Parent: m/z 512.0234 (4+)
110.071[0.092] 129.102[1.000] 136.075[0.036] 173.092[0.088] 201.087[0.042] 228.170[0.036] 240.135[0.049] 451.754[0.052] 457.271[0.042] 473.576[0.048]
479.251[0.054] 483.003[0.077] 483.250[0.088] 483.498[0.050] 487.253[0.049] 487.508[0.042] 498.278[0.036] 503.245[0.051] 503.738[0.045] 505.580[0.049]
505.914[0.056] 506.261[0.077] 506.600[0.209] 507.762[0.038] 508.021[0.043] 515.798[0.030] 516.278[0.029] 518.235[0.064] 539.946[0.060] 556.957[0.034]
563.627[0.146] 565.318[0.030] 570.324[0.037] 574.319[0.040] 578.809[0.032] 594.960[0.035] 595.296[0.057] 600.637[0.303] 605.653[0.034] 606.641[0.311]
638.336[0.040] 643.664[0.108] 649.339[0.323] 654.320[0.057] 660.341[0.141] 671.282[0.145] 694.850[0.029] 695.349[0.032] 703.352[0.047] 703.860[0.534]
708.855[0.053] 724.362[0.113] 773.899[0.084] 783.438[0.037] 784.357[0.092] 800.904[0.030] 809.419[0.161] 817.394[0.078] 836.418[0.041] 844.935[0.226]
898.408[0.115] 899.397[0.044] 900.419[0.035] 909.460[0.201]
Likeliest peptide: VKEAAVQRKHNLYRDSM (confidence 0.99)
Modified residues: none; Elemental formula: C87H145N29O26S; Precursor error: +0.4 ppm; Matched intensity: 44%; Bond coverage: 12 of 16; From protein: Protein Niban 2 (NIBAN2, Q96TA1); Taxon: Homo sapiens; Residues the ladder does not order: R8-K9, Y13-R14, D15-M17
Marked peaks:
110.071[0.092] [imm. H] 129.102[1.000] [unassigned] 136.075[0.036] [imm. Y] 173.092[0.088] [internal-EA-CO] 201.087[0.042] [internal-EA] 228.170[0.036] [b2] 240.135[0.049] [unassigned] 451.754[0.052] [unassigned] 457.271[0.042] [unassigned] 473.576[0.048] [unassigned]
479.251[0.054] [unassigned] 483.003[0.077] [unassigned] 483.250[0.088] [y11+++] 483.498[0.050] [unassigned] 487.253[0.049] [y16++++] 487.508[0.042] [y16++++ M+1] 498.278[0.036] [unassigned] 503.245[0.051] [unassigned] 503.738[0.045] [unassigned] 505.580[0.049] [unassigned]
505.914[0.056] [unassigned] 506.261[0.077] [unassigned] 506.600[0.209] [unassigned] 507.762[0.038] [parent-NH3++++] 508.021[0.043] [unassigned] 515.798[0.030] [unassigned] 516.278[0.029] [y12+++] 518.235[0.064] [y8++] 539.946[0.060] [y13+++] 556.957[0.034] [unassigned]
563.627[0.146] [y14+++] 565.318[0.030] [b14+++] 570.324[0.037] [unassigned] 574.319[0.040] [unassigned] 578.809[0.032] [unassigned] 594.960[0.035] [unassigned] 595.296[0.057] [unassigned] 600.637[0.303] [unassigned] 605.653[0.034] [unassigned] 606.641[0.311] [y15+++]
638.336[0.040] [unassigned] 643.664[0.108] [unassigned] 649.339[0.323] [y16+++] 654.320[0.057] [unassigned] 660.341[0.141] [y10++] 671.282[0.145] [y5] 694.850[0.029] [unassigned] 695.349[0.032] [unassigned] 703.352[0.047] [unassigned] 703.860[0.534] [unassigned]
708.855[0.053] [unassigned] 724.362[0.113] [y11++] 773.899[0.084] [y12++] 783.438[0.037] [unassigned] 784.357[0.092] [y6] 800.904[0.030] [y13-NH3++] 809.419[0.161] [y13++] 817.394[0.078] [unassigned] 836.418[0.041] [y14-NH3++] 844.935[0.226] [y14++]
898.408[0.115] [y7] 899.397[0.044] [unassigned] 900.419[0.035] [unassigned] 909.460[0.201] [y15++]

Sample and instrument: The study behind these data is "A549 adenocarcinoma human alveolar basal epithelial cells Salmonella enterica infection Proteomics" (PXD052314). Species listed for the study: Escherichia coli and Homo sapiens. Conditions of this sample: strain: A549; material: cells. These are peptides measured without any protease digest. Instrument and fragmentation method: Orbitrap Exploris 480, HCD.